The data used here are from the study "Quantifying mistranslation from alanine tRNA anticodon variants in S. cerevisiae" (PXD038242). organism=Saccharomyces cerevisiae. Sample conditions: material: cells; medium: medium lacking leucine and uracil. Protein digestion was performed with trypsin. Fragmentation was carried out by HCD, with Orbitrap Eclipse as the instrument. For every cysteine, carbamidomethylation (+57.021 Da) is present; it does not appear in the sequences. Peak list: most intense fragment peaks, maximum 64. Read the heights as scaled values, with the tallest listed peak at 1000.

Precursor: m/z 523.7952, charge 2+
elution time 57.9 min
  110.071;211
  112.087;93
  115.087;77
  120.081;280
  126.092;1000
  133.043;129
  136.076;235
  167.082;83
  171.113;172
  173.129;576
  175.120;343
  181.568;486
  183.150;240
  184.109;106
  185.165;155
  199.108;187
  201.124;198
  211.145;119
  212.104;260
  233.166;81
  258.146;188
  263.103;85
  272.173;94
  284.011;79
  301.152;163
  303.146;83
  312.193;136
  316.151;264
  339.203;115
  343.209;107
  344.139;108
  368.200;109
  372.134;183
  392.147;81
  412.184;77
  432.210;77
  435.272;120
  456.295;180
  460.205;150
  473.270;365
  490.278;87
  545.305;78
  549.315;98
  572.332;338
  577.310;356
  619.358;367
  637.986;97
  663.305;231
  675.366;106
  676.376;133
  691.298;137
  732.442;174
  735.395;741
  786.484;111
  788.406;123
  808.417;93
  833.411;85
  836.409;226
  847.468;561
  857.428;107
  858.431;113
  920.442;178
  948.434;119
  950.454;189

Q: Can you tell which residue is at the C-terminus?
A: R (arginine).

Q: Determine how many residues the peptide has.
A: The peptide is 8 residues long.

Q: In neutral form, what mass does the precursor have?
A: 1045.576 Da, the result of (m/z minus 1.00728) times 2.

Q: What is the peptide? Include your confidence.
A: {"TPIYHFIR": "confident, 99%"}

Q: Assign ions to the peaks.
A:
* 175.120 = y1
* 435.272 = y3
* 572.332 = y4
* 735.395 = y5
* 368.200 = y5++
* 473.270 = y7++
* 199.108 = b2
* 312.193 = b3
* 171.113 = a2
* 110.071 = H immonium
* 112.087 = R-NH3 immonium
* 120.081 = F immonium
* 136.076 = Y immonium

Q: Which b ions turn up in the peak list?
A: b2 and b3.

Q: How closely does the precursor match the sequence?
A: With a calculated m/z of 523.7927, the error comes to +4.7 ppm.